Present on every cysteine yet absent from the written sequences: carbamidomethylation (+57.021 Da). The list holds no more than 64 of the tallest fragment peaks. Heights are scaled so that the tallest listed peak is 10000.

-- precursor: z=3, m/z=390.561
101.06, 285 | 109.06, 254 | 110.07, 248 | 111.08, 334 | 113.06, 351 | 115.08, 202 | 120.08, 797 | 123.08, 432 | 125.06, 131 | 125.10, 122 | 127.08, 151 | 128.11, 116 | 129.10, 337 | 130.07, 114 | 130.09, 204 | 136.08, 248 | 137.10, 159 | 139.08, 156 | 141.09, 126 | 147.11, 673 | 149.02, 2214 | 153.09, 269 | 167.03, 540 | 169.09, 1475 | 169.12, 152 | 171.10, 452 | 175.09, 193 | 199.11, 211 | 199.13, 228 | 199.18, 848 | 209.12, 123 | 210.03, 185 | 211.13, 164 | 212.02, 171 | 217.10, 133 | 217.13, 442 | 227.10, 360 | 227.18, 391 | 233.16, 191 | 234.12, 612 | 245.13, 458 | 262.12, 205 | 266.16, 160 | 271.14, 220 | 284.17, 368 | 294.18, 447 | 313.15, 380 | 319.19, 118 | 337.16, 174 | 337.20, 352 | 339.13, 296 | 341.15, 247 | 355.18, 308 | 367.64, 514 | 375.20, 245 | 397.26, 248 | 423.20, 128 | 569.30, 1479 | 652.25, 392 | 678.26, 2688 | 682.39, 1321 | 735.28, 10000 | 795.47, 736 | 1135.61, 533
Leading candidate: NFILLGDIHK
Probability correct: 99%
Modified residues: none
Chemical formula: C55H88N14O14
Calculated monoisotopic mass: 1168.6604 Da
Bonds covered: 7 of 9
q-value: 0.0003
Measured neutral mass: 1168.661 Da
Assigned peaks: 110.07 [imm(H)] | 120.08 [imm(F)] | 129.10 [y1-18] | 130.09 [y1-17] | 147.11 [y1] | 199.13 [y3^2+] | 234.12 [a2] | 262.12 [b2] | 266.16 [y2-18] | 284.17 [y2] | 375.20 [b3] | 397.26 [y3] | 423.20 [internal GDIH] | 569.30 [y5] | 682.39 [y6] | 795.47 [y7]

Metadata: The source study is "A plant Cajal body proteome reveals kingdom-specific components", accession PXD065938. The sample material stems from Nicotiana benthamiana. The sample: material: leaf nuclear fractions and isolated Cajal bodies; extract: fluorescence-activated sorted nuclei and particles, crosslink reversed; method: label-free, Orbitrap Exploris 480, top20 HCD; pooled peak list. For digestion, trypsin was used. Fragment m/z values are singly charged equivalents where a charge could be assigned, and as recorded otherwise.